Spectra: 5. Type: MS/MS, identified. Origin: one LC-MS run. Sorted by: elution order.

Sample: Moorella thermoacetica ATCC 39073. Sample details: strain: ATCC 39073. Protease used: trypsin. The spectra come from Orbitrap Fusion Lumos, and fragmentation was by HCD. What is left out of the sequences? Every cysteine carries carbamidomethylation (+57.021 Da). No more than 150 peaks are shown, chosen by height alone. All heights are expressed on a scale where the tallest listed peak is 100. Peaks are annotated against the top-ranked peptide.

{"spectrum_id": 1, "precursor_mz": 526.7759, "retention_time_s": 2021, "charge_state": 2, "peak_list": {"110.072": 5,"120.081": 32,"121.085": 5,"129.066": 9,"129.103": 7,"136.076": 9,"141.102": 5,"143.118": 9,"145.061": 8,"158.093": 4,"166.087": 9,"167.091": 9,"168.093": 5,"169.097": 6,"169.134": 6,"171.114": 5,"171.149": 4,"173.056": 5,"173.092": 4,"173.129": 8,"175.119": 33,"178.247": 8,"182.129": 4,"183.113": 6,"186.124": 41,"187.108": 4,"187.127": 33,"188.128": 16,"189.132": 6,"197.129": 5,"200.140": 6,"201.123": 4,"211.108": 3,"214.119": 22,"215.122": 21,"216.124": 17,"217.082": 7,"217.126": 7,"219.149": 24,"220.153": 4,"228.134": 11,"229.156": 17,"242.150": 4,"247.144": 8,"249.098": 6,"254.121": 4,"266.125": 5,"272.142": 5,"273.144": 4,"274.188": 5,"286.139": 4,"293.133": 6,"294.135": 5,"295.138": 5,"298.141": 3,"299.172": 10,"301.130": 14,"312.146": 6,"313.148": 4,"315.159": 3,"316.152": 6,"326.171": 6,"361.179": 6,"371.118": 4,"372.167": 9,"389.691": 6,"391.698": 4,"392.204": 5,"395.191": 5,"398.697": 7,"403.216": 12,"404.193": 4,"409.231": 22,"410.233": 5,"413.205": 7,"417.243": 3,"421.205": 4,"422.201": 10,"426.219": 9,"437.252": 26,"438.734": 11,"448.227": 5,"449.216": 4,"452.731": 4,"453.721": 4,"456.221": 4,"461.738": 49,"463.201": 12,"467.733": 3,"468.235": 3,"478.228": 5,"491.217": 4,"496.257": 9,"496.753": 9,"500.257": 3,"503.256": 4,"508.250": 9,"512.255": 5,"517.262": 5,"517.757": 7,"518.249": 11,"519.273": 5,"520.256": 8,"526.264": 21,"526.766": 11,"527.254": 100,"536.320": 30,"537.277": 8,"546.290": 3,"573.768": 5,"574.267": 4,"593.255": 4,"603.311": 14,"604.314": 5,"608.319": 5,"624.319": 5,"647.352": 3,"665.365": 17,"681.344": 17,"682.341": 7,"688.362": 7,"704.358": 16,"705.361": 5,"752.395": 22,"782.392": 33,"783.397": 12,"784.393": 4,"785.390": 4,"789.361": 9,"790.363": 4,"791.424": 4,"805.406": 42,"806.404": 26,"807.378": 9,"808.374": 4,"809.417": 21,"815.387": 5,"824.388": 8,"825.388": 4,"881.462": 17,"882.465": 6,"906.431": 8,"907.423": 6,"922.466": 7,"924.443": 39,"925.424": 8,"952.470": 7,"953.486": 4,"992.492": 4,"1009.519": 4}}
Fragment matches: 805.406 is y7, 175.119 is y1, 120.081 is imm(F), 806.404 is y7 M+1, 219.149 is a2, 704.358 is y6, 603.311 is y5, 247.144 is b2, 517.757 is precursor-NH3++, 952.470 is y8, 705.361 is y6 M+1, 121.085 is imm(F) M+1, 604.314 is y5 M+1, 220.153 is a2 M+1, 158.093 is y1-NH3, 546.290 is y4, 467.733 is y8-H2O++, 468.235 is y8-H2O++ M+1, 417.243 is y3
Ranked matches:
1. VFTTGEIER selected as M+1, 0.85
Molecular formula: C46H74N12O16; Intensity explained: 16%; Bond coverage: 7 of 8

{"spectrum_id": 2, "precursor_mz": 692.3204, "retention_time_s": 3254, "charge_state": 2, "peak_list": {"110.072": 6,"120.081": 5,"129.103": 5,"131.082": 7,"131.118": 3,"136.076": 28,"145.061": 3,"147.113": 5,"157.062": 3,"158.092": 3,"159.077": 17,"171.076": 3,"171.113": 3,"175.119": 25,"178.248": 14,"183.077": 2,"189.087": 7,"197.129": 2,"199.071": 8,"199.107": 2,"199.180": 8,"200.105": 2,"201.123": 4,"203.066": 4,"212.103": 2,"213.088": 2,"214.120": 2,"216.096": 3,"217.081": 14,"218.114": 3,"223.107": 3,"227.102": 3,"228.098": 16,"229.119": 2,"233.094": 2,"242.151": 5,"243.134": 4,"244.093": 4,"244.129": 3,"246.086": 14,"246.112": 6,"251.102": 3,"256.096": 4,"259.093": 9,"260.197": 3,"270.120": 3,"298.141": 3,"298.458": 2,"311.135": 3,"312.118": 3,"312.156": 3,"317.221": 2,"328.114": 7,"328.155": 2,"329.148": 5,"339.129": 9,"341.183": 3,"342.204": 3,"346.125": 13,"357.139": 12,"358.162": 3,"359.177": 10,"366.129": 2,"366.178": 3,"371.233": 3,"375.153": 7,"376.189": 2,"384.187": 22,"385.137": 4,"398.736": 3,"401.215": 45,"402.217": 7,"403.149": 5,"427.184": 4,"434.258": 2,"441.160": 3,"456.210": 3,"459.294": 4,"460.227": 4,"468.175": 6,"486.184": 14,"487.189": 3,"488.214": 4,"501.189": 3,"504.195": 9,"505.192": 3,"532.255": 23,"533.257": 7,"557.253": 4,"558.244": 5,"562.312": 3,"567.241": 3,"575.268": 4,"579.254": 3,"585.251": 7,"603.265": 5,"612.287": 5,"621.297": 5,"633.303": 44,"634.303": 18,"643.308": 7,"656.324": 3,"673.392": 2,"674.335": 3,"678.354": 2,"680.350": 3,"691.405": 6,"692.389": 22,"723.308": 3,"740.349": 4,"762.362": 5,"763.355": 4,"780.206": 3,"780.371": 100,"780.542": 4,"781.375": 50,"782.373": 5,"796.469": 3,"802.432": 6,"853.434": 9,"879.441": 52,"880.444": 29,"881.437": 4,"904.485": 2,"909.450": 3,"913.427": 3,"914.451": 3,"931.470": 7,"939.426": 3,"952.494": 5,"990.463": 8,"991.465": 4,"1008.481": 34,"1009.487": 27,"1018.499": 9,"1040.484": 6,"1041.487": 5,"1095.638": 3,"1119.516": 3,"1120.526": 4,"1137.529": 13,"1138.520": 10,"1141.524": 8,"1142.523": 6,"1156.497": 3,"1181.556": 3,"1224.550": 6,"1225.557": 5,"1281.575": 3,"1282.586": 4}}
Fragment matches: 780.371 is y6, 879.441 is y7, 781.375 is y6 M+1, 401.215 is y3, 633.303 is y5, 1008.481 is y8, 880.444 is y7 M+1, 1009.487 is y8 M+1, 175.119 is y1, 532.255 is y4, 384.187 is y3-NH3, 634.303 is y5 M+1, 159.077 is b2, 228.098 is b3-H2O, 486.184 is b5-H2O, 217.081 is int(SE), 346.125 is int(SEE), 1137.529 is y9, 357.139 is b4-H2O, 259.093 is int(EE), 504.195 is b5, 990.463 is y8-H2O, 199.071 is int(SE-H2O), 402.217 is y3 M+1, 131.082 is a2, 585.251 is b6-H2O, 189.087 is int(SE-CO), 375.153 is b4, 328.114 is int(SEE-H2O), 533.257 is y4 M+1, 1224.550 is y10, 246.112 is b3, 1225.557 is y10 M+1, 120.081 is imm(F), 762.362 is y6-H2O, 603.265 is b6, 403.149 is int(GSEE), 782.373 is y6 M+2, 201.123 is int(EV-CO), 575.268 is a6, 1120.526 is y9-H2O M+1, 1282.586 is y11 M+1, 991.465 is y8-H2O M+1, 358.162 is int(EEV), 218.114 is a3, 158.092 is y1-NH3, 145.061 is int(GS), 227.102 is int(PE), 1119.516 is y9-H2O, 1281.575 is y11, 487.189 is b5-H2O M+1, 199.107 is int(PE-CO), 376.189 is int(EVF), 229.119 is int(EV), 233.094 is int(TM)
Ranked matches:
1. TGSEEVFTMPER selected as M+1, 0.99
Molecular formula: C58H91N15O22S; Intensity explained: 63%; Bond coverage: 10 of 11

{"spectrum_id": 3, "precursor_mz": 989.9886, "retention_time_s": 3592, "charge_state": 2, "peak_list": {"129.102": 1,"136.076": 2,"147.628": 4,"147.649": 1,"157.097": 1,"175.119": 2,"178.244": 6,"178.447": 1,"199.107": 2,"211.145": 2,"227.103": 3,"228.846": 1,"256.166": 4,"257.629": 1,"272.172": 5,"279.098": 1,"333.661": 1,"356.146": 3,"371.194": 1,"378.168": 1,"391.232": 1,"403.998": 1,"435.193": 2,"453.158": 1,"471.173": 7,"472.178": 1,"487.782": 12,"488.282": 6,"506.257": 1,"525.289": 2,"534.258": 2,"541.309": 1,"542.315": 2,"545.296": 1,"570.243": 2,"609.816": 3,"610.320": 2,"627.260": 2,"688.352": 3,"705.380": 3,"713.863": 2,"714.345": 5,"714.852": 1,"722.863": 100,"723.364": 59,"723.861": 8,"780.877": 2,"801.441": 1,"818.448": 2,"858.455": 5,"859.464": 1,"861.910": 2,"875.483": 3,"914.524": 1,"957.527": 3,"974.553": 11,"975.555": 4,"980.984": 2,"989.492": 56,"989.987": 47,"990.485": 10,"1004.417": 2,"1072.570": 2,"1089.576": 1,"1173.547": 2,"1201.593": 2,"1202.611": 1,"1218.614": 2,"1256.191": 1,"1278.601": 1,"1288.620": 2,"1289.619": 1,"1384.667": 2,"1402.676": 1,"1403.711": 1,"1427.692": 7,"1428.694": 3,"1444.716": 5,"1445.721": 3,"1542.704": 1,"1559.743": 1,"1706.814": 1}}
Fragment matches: 722.863 is y13++, 723.364 is y13++ M+1, 989.492 is precursor++, 989.987 is precursor++ M+1, 487.782 is y9++, 974.553 is y9, 990.485 is precursor++ M+2, 723.861 is y13++ M+2, 471.173 is int(DPEE), 1427.692 is y13-NH3, 488.282 is y9++ M+1, 858.455 is y8-NH3, 272.172 is y2, 1444.716 is y13, 714.345 is y13-NH3++, 256.166 is b3, 975.555 is y9 M+1, 1445.721 is y13 M+1, 688.352 is y6-NH3, 1428.694 is y13-NH3 M+1, 875.483 is y8, 609.816 is y11++, 705.380 is y6, 957.527 is y9-NH3, 356.146 is int(PEE), 227.103 is int(PE), 980.984 is precursor-NH3++, 175.119 is y1, 1218.614 is y11, 542.315 is y5, 136.076 is imm(Y), 861.910 is y15++, 627.260 is int(PEEDVG), 525.289 is y5-NH3, 713.863 is y13-H2O++, 199.107 is int(PE-CO), 1201.593 is y11-NH3, 570.243 is int(PEEDV), 610.320 is y11++ M+1, 534.258 is b5, 1004.417 is b9, 472.178 is int(DPEE) M+1, 1089.576 is y10, 859.464 is y8-NH3 M+1, 545.296 is y10++, 378.168 is int(VYD), 506.257 is a5, 1542.704 is y14-NH3, 1559.743 is y14, 1706.814 is b16, 279.098 is int(YD), 801.441 is y7-NH3, 714.852 is y13-NH3++ M+1, 157.097 is b2, 129.102 is a2
Ranked matches:
1. VGVYDPEEDVGIYGGRPR selected as M+1, 0.99
Molecular formula: C87H132N24O29; Intensity explained: 91%; Bond coverage: 12 of 17

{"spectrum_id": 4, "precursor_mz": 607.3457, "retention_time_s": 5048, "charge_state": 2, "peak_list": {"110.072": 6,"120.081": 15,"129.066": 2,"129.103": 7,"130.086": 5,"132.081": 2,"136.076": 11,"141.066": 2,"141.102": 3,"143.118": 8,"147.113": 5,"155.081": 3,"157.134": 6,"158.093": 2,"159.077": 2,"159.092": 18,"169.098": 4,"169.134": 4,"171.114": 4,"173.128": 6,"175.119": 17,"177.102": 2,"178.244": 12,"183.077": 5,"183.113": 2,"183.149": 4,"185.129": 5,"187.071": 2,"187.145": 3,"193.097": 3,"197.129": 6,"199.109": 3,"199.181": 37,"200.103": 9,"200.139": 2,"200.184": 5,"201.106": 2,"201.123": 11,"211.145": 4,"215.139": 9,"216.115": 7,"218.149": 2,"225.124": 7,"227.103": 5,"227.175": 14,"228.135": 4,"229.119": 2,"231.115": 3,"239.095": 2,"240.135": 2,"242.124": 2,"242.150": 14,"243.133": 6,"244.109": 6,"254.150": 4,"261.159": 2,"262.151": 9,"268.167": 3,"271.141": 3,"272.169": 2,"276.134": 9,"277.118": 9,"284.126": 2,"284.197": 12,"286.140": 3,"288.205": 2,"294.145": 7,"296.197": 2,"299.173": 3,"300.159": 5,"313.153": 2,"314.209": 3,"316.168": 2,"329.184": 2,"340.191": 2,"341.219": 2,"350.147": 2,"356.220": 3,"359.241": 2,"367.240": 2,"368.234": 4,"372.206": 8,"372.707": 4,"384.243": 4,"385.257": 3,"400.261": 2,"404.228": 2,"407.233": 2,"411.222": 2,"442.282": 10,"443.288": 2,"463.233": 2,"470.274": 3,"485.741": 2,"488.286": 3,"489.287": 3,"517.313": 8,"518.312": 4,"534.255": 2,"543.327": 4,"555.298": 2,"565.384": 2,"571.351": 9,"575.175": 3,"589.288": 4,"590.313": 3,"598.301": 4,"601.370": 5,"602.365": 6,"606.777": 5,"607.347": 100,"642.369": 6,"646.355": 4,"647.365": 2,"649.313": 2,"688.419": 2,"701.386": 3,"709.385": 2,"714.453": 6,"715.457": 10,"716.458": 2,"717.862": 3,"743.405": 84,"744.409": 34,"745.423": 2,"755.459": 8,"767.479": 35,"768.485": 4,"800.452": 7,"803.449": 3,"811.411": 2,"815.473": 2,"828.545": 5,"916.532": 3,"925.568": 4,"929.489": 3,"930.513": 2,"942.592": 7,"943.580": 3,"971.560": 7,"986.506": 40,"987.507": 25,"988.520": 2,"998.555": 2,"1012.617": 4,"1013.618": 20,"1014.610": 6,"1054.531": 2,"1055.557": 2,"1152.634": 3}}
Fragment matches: 743.405 is y7, 986.506 is y9, 199.181 is a2, 744.409 is y7 M+1, 987.507 is y9 M+1, 159.092 is imm(W), 175.119 is y1, 227.175 is b2, 242.150 is int(LAG), 284.197 is b3, 442.282 is a4, 517.313 is y5, 372.206 is y7++, 200.184 is a2 M+1, 372.707 is y7++ M+1, 646.355 is y6, 518.312 is y5 M+1, 470.274 is b4, 929.489 is y8, 158.093 is y1-NH3, 404.228 is y4, 411.222 is int(PELA), 443.288 is a4 M+1
Ranked matches:
1. LIGWPELAGTR selected as M+1, 0.99
Molecular formula: C56H89N15O15; Intensity explained: 35%; Bond coverage: 7 of 10

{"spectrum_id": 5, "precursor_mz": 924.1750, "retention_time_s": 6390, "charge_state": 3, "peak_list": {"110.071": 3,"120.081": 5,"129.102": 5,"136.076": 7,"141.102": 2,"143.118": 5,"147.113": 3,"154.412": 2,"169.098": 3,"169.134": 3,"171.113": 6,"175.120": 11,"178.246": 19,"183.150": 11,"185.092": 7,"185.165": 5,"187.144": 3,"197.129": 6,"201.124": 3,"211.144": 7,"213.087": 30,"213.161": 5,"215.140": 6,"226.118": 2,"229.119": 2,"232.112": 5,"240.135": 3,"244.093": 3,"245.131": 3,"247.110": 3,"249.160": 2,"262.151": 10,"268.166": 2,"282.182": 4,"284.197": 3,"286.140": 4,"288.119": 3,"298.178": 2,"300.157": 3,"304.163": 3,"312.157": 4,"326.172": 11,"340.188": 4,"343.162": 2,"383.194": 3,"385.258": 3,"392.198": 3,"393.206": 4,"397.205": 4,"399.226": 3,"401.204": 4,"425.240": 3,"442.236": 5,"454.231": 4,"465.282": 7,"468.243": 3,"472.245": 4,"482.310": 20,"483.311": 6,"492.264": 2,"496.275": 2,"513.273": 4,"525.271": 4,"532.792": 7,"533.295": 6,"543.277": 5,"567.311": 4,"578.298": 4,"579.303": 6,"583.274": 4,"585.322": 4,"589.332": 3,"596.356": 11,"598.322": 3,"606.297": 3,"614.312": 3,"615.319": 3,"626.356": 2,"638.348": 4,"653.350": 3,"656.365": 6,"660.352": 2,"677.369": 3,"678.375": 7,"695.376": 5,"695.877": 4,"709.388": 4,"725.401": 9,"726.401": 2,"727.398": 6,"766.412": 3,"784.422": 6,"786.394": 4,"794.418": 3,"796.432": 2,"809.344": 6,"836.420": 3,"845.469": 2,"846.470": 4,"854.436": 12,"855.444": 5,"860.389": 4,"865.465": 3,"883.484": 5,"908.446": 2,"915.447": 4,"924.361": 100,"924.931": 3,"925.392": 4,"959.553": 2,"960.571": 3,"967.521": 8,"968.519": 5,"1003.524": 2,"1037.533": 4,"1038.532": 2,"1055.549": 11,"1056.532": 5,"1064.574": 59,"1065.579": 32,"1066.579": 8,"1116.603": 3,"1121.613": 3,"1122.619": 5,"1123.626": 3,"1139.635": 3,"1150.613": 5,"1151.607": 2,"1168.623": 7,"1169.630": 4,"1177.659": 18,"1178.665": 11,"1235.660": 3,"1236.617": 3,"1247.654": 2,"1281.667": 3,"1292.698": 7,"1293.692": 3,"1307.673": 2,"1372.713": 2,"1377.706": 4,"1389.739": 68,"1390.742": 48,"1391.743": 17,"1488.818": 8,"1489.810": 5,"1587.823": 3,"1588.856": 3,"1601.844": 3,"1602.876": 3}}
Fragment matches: 1389.739 is y12, 1064.574 is y9, 1390.742 is y12 M+1, 1065.579 is y9 M+1, 213.087 is int(PD), 482.310 is y4, 1177.659 is y10, 1391.743 is y12 M+2, 854.436 is y7, 1178.665 is y10 M+1, 175.120 is y1, 596.356 is y5, 326.172 is int(PDL), 1055.549 is b12, 183.150 is int(LP-CO), 725.401 is y6, 967.521 is y8, 1488.818 is y13, 1066.579 is y9 M+2, 532.792 is y9++, 1168.623 is b13, 211.144 is int(LP), 185.092 is int(PD-CO), 1292.698 is y11, 465.282 is y4-NH3, 197.129 is b2-H2O, 784.422 is b9, 727.398 is b8, 171.113 is int(GL), 533.295 is y9++ M+1, 483.311 is y4 M+1, 656.365 is b7, 215.140 is b2, 695.376 is y12++, 1489.810 is y13 M+1, 1150.613 is b13-H2O, 143.118 is int(GL-CO), 968.519 is y8 M+1, 883.484 is b10, 185.165 is int(IV-CO), 855.444 is y7 M+1, 213.161 is int(IV), 583.274 is int(PLEEN), 286.140 is int(DGL), 585.322 is b6, 340.188 is int(PLE), 638.348 is b7-H2O, 1037.533 is b12-H2O, 401.204 is b4, 312.157 is int(VPD), 567.311 is b6-H2O, 1169.630 is b13 M+1, 695.877 is y12++ M+1, 709.388 is b8-H2O, 589.332 is y10++, 385.258 is y3, 284.197 is int(GLI), 244.093 is int(EN), 766.412 is b9-H2O, 1293.692 is y11 M+1, 201.124 is int(DL-CO), 288.119 is int(TAD), 300.157 is int(ADL), 425.240 is int(IVPD), 399.226 is int(DGLI), 383.194 is b4-H2O, 836.420 is y7-H2O, 187.144 is a2, 1151.607 is b13-H2O M+1, 1038.532 is b12-H2O M+1, 229.119 is int(DL), 343.162 is int(AGVD), 268.166 is b3-H2O, 726.401 is y6 M+1, 1372.713 is y12-NH3, 496.275 is b5-H2O
Ranked matches:
1. LTADLAAAGVDGLIVPDLPLEENPPLR selected as M+1, 0.98
Molecular formula: C124H205N31O40; Intensity explained: 64%; Bond coverage: 21 of 26